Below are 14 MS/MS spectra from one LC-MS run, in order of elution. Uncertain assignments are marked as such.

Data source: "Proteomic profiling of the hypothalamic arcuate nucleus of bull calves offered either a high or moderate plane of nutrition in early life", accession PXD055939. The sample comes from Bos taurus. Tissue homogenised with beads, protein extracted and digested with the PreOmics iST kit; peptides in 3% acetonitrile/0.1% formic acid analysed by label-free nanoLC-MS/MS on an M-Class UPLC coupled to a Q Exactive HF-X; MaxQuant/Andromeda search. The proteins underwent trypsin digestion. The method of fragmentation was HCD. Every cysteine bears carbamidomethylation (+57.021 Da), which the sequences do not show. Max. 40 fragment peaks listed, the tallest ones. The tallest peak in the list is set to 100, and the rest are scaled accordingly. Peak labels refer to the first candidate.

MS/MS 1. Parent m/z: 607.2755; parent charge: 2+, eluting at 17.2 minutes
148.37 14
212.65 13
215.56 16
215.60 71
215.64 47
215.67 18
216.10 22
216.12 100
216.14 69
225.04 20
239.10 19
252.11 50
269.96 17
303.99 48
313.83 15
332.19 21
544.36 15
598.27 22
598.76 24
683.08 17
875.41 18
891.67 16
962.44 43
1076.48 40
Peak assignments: 332.19 is y3 +QGK | 875.41 is y8 | 962.44 is y9 +S | 1076.48 is y10 +N | 252.11 is b2 +HN | 598.27 is p-H2O++ | 598.76 is p-NH3++
Putative peptide: HNSLEDADQGK (prob. 0.90)

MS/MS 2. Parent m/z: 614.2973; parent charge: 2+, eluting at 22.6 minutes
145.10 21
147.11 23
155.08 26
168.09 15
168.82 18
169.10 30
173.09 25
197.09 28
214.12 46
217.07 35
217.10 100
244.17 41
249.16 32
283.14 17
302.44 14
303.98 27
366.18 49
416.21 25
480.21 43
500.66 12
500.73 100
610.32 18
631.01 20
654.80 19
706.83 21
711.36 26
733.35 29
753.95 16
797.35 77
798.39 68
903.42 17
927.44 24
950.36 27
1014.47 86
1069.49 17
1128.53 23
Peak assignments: 147.11 is y1 +K | 610.32 is y5 | 711.36 is y6 +T | 798.39 is y7 +S | 927.44 is y8 +E | 1014.47 is y9 +S | 1128.53 is y10 +N | 214.12 is b2 +VN | 197.09 is b2-NH3 | 283.14 is b3-H2O
Putative peptide: VNSESTSFQTK (prob. 0.99)

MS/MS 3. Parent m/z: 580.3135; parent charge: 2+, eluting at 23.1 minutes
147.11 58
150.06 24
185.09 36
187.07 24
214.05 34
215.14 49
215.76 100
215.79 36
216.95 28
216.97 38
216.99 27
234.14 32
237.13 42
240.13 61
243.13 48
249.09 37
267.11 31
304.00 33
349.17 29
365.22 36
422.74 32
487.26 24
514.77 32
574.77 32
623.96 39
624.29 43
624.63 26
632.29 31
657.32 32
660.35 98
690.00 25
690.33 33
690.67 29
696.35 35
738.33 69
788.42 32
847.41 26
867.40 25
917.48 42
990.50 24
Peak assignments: 147.11 is y1 +K | 349.17 is y3 +SD | 660.35 is y6 +PTI | 917.48 is y8 +EK | 243.13 is b2 +LE | 514.77 is y9-H2O++ | 215.14 is a2
Putative peptide: LEEKPTISDK (prob. 0.90)

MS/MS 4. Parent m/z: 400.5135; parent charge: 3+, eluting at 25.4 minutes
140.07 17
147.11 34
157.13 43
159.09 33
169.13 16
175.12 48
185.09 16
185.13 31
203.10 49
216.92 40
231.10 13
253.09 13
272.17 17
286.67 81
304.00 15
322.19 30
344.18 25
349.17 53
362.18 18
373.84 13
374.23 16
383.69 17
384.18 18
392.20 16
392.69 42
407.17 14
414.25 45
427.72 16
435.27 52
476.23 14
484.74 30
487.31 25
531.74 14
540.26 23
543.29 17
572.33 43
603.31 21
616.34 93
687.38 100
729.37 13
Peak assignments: 175.12 is y1 +R | 272.17 is y2 +P | 414.25 is y4 +AA | 543.29 is y5 +E | 729.37 is y6 +W | 407.17 is b4-CH4SO | 159.09 is immonium W
Putative peptide: M(+15.99)ADHWEAAPR (prob. 0.90)

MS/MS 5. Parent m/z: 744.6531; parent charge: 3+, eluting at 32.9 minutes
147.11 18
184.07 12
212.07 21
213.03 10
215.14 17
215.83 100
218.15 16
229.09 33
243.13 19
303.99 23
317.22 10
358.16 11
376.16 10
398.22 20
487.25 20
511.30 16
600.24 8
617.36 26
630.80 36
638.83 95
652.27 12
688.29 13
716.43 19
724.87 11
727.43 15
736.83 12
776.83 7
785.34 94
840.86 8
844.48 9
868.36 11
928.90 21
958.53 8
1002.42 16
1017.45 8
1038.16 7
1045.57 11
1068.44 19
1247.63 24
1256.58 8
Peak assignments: 147.11 is y1 +K | 487.25 is y4 +PNE | 688.29 is y11++ | 785.34 is y13++ +PP | 928.90 is y16++ +SAE | 1002.42 is y17++ +F | 229.09 is b2 +NN | 376.16 is b3 +F | 776.83 is y13-NH3++ | 840.86 is y14-H2O++ | 212.07 is b2-NH3
Putative peptide: NNFSAEPPHQNGECYPNEK (prob. 0.90)
Looks chimeric with: LEDSSNQVTQAVAK [z=2] - 218.15 is y2 | 243.13 is b2 | 317.22 is y3 | 358.16 is b3 | 617.36 is y6 | 716.43 is y7 | 958.53 is y9 | 1045.57 is y10 | 1247.63 is y12

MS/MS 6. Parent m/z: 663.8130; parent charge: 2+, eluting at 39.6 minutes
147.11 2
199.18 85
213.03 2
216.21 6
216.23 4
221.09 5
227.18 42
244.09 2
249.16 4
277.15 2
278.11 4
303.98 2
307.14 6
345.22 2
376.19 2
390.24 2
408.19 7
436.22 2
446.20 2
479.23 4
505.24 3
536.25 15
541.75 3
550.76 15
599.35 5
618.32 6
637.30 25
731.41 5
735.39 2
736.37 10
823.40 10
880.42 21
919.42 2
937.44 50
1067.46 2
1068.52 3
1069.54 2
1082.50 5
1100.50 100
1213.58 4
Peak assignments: 376.19 is y3 +SNR | 505.24 is y4 +E | 618.32 is y5 +L | 731.41 is y6 +I | 1068.52 is y9 +SSY
Putative peptide: EESSYILESNR (prob. 0.90)
Looks chimeric with: IIYGGSVTGATCK [z=2] - 147.11 is y1 | 227.18 is b2 | 307.14 is y2 | 390.24 is b3 | 408.19 is y3 | 479.23 is y4 | 536.25 is y5 | 637.30 is y6 | 736.37 is y7 | 823.40 is y8 | 880.42 is y9 | 937.44 is y10 | 1100.50 is y11 | 1213.58 is y12

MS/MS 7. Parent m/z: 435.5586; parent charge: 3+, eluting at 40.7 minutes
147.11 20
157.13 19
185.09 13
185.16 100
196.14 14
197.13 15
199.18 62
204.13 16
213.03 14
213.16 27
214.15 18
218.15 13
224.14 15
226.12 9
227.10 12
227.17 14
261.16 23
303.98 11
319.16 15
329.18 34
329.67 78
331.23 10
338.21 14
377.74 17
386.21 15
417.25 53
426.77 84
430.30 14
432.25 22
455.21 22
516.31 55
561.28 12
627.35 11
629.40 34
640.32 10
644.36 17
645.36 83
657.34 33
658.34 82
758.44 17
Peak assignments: 147.11 is y1 +K | 261.16 is y2 +N | 157.13 is a2
Putative peptide: ALEDDILHHNK (prob. 0.55); or something unlisted (prob. 0.45)

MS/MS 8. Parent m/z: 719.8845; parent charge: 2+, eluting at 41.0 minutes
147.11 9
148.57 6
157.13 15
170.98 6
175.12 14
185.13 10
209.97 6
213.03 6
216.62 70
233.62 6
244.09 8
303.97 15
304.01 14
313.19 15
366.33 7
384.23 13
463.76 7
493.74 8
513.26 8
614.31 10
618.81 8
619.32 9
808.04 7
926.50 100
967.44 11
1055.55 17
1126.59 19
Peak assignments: 175.12 is y1 +R | 926.50 is y8 | 463.76 is y8++ | 1055.55 is y9 +E | 1126.59 is y10 +A | 185.13 is b2 +AL | 313.19 is b3 +Q | 384.23 is b4 +A | 513.26 is b5 +E | 618.81 is y11-H2O++ | 619.32 is y11-NH3++ | 157.13 is a2
Putative peptide: ALQAEPVQEQGLR (prob. 0.90)

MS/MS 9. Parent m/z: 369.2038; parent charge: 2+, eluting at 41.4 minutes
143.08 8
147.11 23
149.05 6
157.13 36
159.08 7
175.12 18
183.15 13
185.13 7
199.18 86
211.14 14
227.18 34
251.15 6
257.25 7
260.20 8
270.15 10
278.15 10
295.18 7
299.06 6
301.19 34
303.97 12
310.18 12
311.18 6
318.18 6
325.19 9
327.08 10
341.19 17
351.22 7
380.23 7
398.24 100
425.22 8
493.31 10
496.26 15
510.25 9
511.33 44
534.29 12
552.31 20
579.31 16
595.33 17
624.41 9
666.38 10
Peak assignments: 147.11 is y1 +K | 278.15 is y2 +M | 425.22 is y3 +F | 496.26 is y4 +A | 595.33 is y5 +V | 143.08 is b2 +AA
Putative peptide: AAVAFMK (prob. 0.90)

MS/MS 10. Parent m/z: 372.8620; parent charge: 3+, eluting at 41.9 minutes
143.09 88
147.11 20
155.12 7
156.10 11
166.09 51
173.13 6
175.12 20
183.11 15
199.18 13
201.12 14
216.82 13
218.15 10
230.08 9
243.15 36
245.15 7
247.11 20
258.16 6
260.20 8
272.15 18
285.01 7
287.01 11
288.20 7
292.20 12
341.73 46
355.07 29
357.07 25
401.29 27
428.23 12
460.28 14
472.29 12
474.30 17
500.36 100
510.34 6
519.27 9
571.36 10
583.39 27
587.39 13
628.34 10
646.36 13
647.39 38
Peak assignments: 147.11 is y1 +K | 428.23 is y4 +SGH | 628.34 is y6 +SI | 201.12 is a2
Putative peptide: IDLM(+15.99)SISGHK (prob. 0.90)

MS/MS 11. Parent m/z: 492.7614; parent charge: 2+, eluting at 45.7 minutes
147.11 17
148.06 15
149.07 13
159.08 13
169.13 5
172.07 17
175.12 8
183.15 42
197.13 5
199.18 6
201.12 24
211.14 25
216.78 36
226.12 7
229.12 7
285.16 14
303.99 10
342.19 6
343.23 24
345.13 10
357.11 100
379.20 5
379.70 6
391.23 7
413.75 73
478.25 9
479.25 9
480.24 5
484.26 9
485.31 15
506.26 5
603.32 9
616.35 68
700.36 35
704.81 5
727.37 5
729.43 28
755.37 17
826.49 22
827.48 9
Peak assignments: 147.11 is y1 +K | 506.26 is y4 +PDF | 603.32 is y5 +P | 700.36 is y6 +P | 172.07 is b2 +NG | 285.16 is b3 +L
Putative peptide: NGLPPPDFK (prob. 0.90)
Looks chimeric with: SAPLMAAPVK [z=2] - 159.08 is b2 | 343.23 is y3 | 485.31 is y5 | 616.35 is y6 | 729.43 is y7

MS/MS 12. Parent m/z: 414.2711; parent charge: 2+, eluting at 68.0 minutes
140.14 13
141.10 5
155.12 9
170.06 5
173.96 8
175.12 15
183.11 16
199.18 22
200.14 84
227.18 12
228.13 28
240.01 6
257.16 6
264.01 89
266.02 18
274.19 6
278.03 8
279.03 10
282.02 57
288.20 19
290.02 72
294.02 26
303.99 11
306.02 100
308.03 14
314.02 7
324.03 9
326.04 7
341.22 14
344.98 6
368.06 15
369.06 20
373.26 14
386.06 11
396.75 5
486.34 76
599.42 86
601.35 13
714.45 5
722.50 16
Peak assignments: 175.12 is y1 +R | 288.20 is y2 +I | 714.45 is y6 | 227.18 is b2 +LI | 199.18 is a2
Putative peptide: LIVDVIR (prob. 0.30); or LLAEILR (prob. 0.15); or LLVVDIR (prob. 0.10); or something unlisted (prob. 0.45)
Another sequence also explains some of the peaks.

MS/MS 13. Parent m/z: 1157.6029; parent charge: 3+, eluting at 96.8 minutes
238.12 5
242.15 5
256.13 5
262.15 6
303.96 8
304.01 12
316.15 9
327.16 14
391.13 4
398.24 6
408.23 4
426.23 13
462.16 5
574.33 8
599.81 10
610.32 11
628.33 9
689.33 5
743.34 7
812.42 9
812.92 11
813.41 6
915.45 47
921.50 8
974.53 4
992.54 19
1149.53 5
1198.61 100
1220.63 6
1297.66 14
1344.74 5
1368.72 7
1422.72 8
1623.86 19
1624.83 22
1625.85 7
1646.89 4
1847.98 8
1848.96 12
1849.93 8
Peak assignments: 262.15 is y2 +SR | 574.33 is y6 | 915.45 is y9 +PED | 1198.61 is y12 +PSV | 599.81 is y12++ | 1297.66 is y13 +V | 1368.72 is y14 +A | 1623.86 is y17 +PGT | 812.42 is y17++ | 242.15 is b3 +LAG | 398.24 is b5 +VG | 628.33 is b7 +ET | 921.50 is b10 +PPV | 992.54 is b11 +A | 1344.74 is b15 | 1847.98 is b20 | 610.32 is b7-H2O | 974.53 is b11-H2O | 238.12 is int. PGT-H2O | 256.13 is int. PGT | 327.16 is int. PGTA | 391.13 is int. AGM(+15.99)D | 426.23 is int. PGTAV | 812.92 is y17++ isotope
Putative peptide: LAGVGETPPVAPLAAAGM(+15.99)DLPGTAVPSVPEDAAAVSR (prob. 0.90)

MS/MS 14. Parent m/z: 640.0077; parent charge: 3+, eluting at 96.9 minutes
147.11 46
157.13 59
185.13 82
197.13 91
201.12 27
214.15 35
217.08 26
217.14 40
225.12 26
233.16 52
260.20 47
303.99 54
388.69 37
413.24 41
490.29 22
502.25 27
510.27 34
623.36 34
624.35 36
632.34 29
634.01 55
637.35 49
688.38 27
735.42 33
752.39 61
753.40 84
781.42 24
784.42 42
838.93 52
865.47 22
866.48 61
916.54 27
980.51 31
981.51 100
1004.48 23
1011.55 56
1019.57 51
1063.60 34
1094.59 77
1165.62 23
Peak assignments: 147.11 is y1 +K | 260.20 is y2 +L | 490.29 is y4 +TE | 637.35 is y5 +F | 784.42 is y6 +F | 1011.55 is y8 +NL | 688.38 is y11++ +NHI | 781.42 is y13++ +SV | 838.93 is y14++ +D | 225.12 is b2-NH3 | 388.69 is b7-H2O++ | 1004.48 is b9-NH3 | 502.25 is b9-H2O++ | 214.15 is a2 | 634.01 is p-H2O+++
Putative peptide: QIDSVNHINLFFTELK (prob. 0.99)
Looks chimeric with: LALDIEIATYR [z=2] - 185.13 is b2 | 413.24 is b4 | 510.27 is y4 | 752.39 is y6 | 865.47 is y7